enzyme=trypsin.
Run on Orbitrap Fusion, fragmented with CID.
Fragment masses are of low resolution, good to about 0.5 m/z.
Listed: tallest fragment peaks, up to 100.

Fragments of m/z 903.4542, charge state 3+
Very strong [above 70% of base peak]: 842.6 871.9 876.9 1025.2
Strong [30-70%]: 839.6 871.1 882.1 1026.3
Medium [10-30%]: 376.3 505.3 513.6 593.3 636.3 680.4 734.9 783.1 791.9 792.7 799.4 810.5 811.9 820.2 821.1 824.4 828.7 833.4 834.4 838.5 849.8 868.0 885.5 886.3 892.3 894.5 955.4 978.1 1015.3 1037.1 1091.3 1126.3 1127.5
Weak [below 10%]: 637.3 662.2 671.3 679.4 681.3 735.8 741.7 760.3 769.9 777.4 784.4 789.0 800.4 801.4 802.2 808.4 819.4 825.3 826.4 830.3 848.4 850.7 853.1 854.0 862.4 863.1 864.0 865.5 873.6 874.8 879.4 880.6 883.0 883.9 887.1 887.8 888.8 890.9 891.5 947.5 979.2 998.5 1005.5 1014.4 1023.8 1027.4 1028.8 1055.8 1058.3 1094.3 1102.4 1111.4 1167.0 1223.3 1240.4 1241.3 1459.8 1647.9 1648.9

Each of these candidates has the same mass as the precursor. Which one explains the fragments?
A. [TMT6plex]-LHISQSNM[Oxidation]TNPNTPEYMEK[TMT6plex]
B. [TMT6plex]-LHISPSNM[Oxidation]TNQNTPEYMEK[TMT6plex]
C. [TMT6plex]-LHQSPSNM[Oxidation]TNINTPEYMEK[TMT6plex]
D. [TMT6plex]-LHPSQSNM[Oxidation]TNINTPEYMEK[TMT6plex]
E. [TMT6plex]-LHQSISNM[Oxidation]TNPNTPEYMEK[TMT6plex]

Answer: B, [TMT6plex]-LHISPSNM[Oxidation]TNQNTPEYMEK[TMT6plex]. Matched b and y ions: 23 for A, 27 for B, 20 for C, 20 for D and 19 for E.

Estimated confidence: firm, 99%
Peak labels: {"y1 +K[TMT6plex]": 376.3, "y2 +E": 505.3, "y3 +M": 636.3, "y4 +Y": 799.4, "y6 +PE": 1025.2, "y7 +T": 1126.3, "y8 +N": 1240.4, "y10^2 +NQ": 741.7, "y15^2": 1015.3, "y16^2 +S": 1058.3, "b3 +[TMT6plex]-LHI": 593.3, "b5 +SP": 777.4, "b11^2": 734.9, "b12^2 +N": 791.9, "b13^2 +T": 842.6, "b14^2 +P": 890.9, "b15^2 +E": 955.4, "b16^2 +Y": 1037.1, "b17^2 +M": 1102.4, "b18^2 +E": 1167.0, "b13-18^2": 833.4, "b14-18^2 or b14-17^2": 882.1, "y3 13C": 637.3, "y4 13C": 800.4, "y6 13C": 1026.3, "y8 13C": 1241.3}